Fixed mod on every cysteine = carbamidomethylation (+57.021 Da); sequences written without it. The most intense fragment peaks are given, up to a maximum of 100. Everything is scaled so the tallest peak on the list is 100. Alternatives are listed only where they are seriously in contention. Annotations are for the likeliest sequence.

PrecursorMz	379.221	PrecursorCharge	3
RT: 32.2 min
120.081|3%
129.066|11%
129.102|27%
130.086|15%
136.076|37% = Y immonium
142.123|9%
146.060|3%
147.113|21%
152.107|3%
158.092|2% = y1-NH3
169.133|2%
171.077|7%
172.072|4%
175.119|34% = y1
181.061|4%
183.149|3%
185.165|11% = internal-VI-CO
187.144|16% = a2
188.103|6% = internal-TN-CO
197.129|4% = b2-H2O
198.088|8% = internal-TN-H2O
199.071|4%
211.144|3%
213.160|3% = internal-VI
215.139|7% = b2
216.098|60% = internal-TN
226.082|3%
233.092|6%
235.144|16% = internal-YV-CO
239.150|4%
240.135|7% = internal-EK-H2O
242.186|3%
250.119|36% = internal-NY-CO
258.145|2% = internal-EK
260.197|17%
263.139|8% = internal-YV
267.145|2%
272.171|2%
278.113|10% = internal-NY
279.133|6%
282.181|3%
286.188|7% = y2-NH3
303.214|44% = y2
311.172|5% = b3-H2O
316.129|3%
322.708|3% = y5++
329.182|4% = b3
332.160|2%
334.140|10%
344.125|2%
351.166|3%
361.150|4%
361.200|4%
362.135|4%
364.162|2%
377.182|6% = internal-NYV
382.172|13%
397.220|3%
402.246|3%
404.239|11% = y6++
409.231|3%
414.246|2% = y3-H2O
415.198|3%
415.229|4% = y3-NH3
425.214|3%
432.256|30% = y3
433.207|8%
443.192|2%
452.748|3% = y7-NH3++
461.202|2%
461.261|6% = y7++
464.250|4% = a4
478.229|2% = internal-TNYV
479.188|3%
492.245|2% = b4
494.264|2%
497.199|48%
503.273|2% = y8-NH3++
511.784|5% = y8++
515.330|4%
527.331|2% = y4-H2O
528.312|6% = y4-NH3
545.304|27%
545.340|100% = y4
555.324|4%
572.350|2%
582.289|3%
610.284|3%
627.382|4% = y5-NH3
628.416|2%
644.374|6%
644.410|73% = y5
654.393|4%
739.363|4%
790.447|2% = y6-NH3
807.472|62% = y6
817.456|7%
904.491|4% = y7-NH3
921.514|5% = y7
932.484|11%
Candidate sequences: {"ITNYVIEKR": "confident"}
Mods: none
Molecular formula: C51H86N14O15
Calculated mass: 1134.6397 Da
Cleavages seen: 8 of 8
Protein match: Titin (TTN, Q8WZ42)

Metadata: Sample: Homo sapiens. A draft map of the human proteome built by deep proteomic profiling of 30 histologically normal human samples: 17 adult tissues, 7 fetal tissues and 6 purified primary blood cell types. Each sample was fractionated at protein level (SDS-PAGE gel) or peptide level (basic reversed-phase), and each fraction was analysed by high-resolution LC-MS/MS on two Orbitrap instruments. Experimental condition: clinical group: histologically normal; time: fetal; material: heart; extract: basic reversed-phase peptide fractionation; method: basic reversed-phase fractionation, LTQ Orbitrap Elite; fraction: 03. Protein cleavage by trypsin. Fragmentation was carried out by HCD.